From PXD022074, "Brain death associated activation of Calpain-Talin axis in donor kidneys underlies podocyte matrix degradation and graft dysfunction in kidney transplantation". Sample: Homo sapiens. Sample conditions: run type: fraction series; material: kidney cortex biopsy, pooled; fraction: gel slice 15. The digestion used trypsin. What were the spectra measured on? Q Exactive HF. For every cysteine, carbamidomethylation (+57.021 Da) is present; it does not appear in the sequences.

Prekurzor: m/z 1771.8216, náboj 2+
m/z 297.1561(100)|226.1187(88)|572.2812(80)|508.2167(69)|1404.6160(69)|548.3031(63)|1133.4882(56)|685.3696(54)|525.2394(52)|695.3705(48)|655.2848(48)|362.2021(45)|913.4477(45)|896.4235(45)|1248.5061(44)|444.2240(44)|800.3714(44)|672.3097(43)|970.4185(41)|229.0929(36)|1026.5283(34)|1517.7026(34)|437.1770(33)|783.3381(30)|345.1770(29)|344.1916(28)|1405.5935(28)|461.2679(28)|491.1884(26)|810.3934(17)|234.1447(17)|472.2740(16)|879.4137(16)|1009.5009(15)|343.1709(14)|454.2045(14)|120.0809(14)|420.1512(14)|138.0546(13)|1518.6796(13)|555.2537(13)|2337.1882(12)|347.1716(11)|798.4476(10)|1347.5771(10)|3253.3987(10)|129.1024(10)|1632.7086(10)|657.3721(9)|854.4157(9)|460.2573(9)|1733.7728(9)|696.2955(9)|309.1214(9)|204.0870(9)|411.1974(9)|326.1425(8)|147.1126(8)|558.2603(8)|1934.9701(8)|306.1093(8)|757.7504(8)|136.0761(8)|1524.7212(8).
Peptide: NNPQAFQILSSTFVDFTDIGVDYCDFSVQSK, high, 99%
Modified residues: only the fixed ones
Monoisotopic mass: 3541.6348 Da
Mass error: -1.7 ppm
Share of listed intensity explained: 82%
Cleavages seen: 23 of 30
Protein: Gamma-butyrobetaine dioxygenase (BBOX1, O75936)
Protein positions: 244-274
Organism: Homo sapiens
Peak labels:
y1	147.1126
y2	234.1447
y3	362.2021
y4	461.2679
y5	548.3031
y6	695.3705
y7	810.3934
y8	970.4185
y9	1133.4882
y10	1248.5061
y11	1347.5771
y12	1404.6160
y13	1517.7026
y14	1632.7086
y15	1733.7728
b2	229.0929
b3	326.1425
b4	454.2045
b5	525.2394
b6	672.3097
b7	800.3714
b8	913.4477
b9	1026.5283
y1-H2O	129.1024
y3-H2O	344.1916
y3-NH3	345.1770
b3-NH3	309.1214
b4-NH3	437.1770
b5-NH3	508.2167
b6-NH3	655.2848
b7-NH3	783.3381
b8-NH3	896.4235
b9-NH3	1009.5009
int. PQ	226.1187
int. PQA	297.1561
int. QAF	347.1716
int. NPQA	411.1974
int. PQAF	444.2240
int. AFQI	460.2573
int. PQAFQ	572.2812
immonium F	120.0809
immonium Y	136.0761